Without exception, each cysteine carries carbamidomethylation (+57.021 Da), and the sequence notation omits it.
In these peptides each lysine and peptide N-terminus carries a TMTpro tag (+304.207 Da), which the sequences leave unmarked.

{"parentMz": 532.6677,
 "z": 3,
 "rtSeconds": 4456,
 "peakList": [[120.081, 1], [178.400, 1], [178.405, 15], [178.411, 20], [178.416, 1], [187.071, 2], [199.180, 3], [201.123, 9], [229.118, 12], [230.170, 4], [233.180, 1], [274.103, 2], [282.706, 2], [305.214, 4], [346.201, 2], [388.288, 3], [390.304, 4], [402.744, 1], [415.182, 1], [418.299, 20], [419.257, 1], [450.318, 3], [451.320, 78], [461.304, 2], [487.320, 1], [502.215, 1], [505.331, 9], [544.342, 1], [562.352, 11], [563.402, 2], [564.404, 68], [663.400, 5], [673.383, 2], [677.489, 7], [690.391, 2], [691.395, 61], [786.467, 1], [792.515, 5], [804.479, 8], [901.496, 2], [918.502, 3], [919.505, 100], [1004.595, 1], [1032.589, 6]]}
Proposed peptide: ISGELDILK
Reliability: 99%
Other possibilities: none close
Molecular formula: C60[13C]14H128N12[15N]4O21
Calculated mass: 1594.9791 Da
Mass error: +1.4 ppm
Source protein: Mitochondrial import inner membrane translocase subunit TIM44 (TIMM44, O43615)
Location: 332-340
Taxon: Homo sapiens
Precursor neutral mass: 1594.981 Da
Peptide ends: one end was not made by the enzyme
Order not fixed by the main ion series: none
Fragment ions: 187.07 int. GE | 201.12 int. LD-CO | 229.12 int. LD | 274.10 int. SGE | 282.71 y2 2+ | 305.21 intact tag | 390.30 a1 | 415.18 int. GELD | 418.30 b1 | 451.32 y1 | 487.32 b2-H2O | 505.33 b2 | 544.34 b3-H2O | 562.35 b3 | 564.40 y2 | 663.40 a4 | 673.38 b4-H2O | 677.49 y3 | 691.40 b4 | 786.47 b5-H2O | 792.52 y4 | 804.48 b5 | 901.50 b6-H2O | 919.51 b6 | 1004.60 a7 | 1032.59 b7

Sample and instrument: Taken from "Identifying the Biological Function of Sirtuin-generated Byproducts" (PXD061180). Biological source: Homo sapiens. Experimental condition: strain: HCT116; material: cell lysate; extract: soluble fraction after 48-58 °C heat gradient; multiplexed treatments: water control, O-acetyl-ADP-ribose, ADP-ribose, nicotinamide, NAD, AMP (1 mM each). Protease for the digest: trypsin. Tandem mass spectra were obtained on Orbitrap Fusion Lumos by means of HCD fragmentation.